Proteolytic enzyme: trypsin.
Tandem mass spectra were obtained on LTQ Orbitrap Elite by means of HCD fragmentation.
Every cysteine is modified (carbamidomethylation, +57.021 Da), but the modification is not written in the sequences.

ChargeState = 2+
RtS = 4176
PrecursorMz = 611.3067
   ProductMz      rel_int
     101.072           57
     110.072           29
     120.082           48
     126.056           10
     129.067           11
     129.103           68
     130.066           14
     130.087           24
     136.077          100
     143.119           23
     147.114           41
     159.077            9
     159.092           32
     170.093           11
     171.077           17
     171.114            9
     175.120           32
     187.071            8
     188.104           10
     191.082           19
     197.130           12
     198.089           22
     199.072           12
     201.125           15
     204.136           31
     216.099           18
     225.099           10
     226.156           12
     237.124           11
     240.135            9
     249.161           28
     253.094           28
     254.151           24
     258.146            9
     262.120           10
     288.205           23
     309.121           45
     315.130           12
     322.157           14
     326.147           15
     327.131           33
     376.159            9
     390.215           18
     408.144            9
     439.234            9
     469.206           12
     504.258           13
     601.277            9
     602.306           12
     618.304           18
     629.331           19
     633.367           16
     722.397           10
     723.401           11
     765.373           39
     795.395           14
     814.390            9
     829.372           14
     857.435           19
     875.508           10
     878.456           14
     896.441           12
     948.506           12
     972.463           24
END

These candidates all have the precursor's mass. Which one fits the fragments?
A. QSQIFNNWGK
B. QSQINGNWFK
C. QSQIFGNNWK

Chosen: A (QSQIFNNWGK). The b and y ions that match come to 8 for A, 4 for B and 5 for C.

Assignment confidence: 99%
Peak annotations:
mz,ion
147.114,y_1+
204.136,y_2+
390.215,y_3+
504.258,y_4+
618.304,y_5+
765.373,y_6+
878.456,y_7+
216.099,b_2+
129.103,y_1-H2O+
130.087,y_1-NH3+
601.277,y_5-NH3+
198.089,b_2-H2O+
199.072,b_2-NH3+
326.147,b_3-H2O+
327.131,b_3-NH3+
439.234,b_4-H2O+
814.390,b_7-H2O+
101.072,a_1+
188.104,a_2+
602.306,precursor-H2O++
120.082,immonium F
159.092,immonium W